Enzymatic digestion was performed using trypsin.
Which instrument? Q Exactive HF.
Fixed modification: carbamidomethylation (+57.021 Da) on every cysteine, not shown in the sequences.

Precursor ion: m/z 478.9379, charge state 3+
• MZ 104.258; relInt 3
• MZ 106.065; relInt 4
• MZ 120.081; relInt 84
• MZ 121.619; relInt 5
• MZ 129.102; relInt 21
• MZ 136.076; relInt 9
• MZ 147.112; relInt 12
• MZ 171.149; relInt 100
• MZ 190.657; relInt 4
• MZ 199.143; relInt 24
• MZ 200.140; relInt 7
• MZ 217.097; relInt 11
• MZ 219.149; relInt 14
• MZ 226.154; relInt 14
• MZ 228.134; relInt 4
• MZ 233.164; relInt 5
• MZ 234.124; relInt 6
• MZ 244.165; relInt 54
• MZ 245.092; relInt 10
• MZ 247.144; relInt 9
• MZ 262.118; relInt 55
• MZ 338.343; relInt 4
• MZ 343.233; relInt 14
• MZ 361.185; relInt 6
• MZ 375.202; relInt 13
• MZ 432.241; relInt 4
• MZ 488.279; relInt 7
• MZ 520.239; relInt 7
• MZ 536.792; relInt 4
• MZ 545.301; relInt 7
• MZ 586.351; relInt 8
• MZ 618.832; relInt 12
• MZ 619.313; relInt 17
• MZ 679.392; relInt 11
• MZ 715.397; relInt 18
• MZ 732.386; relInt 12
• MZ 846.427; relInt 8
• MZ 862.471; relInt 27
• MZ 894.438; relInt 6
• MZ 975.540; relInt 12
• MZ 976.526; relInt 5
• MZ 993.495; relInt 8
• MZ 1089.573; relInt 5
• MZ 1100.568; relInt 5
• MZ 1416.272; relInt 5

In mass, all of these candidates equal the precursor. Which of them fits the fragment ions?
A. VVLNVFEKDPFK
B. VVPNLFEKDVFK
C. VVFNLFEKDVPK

C, that is, VVFNLFEKDVPK. The b and y ions that match come to 3 for A, 3 for B and 12 for C.

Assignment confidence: 99%
What each peak is: [(147.112, "y1"), (244.165, "y2"), (343.233, "y3"), (586.351, "y5"), (715.397, "y6"), (862.471, "y7"), (975.540, "y8"), (488.279, "y8 2+"), (1089.573, "y9"), (545.301, "y9 2+"), (618.832, "y10 2+"), (199.143, "b2"), (129.102, "y1-H2O"), (226.154, "y2-H2O"), (536.792, "y9-NH3 2+"), (171.149, "a2"), (200.140, "internal-NL-CO"), (219.149, "internal-VF-CO"), (228.134, "internal-NL"), (234.124, "internal-FN-CO"), (247.144, "internal-VF"), (262.118, "internal-FN"), (361.185, "internal-VFN"), (375.202, "internal-FNL"), (520.239, "internal-FEKD"), (120.081, "Imm-F")]